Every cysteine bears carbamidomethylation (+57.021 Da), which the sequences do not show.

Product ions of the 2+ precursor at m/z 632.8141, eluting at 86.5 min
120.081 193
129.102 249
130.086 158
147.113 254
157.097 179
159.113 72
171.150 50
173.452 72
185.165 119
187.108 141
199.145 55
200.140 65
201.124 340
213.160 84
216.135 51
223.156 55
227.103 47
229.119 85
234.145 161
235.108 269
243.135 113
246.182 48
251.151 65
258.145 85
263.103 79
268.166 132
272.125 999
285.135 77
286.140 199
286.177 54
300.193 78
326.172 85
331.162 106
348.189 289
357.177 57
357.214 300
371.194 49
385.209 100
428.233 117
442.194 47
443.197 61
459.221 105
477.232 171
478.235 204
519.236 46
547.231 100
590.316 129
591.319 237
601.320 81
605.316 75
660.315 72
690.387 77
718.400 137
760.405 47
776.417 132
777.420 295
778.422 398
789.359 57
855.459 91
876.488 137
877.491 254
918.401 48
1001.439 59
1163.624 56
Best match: N[Deamidated]FFHLEETVK 98%
Elemental formula: C59H85N13O18
Monoisotopic mass: 1263.6136 Da
Mass error: +0.1 ppm
Explained intensity: 23%
Protein: Tyrosine phenol-lyase (tpl, Q8RHM6)
Protein positions: 79-88
Organism: Fusobacterium nucleatum
Observed mass: 1263.614 Da
Assigned peaks: imm. F (120.08); y1-H2O (129.10); y1-NH3 (130.09); y1 (147.11); a2 (235.11); y2 (246.18); b2 (263.10); y7^2 (428.23); a4 (519.24); b4 (547.23); y5 (605.32); b5 (660.32); y6 (718.40); b6 (789.36); y7 (855.46); b7 (918.40); b8-H2O (1001.44)

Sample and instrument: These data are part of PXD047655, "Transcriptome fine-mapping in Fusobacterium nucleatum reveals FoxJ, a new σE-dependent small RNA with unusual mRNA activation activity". Taxon: Fusobacterium nucleatum subsp. nucleatum ATCC 23726. The sample: strain: ATCC 23726; material: cells; genome: NZ_CP028109.1. The protease used was trypsin. How were the spectra acquired? On Orbitrap Fusion, using HCD.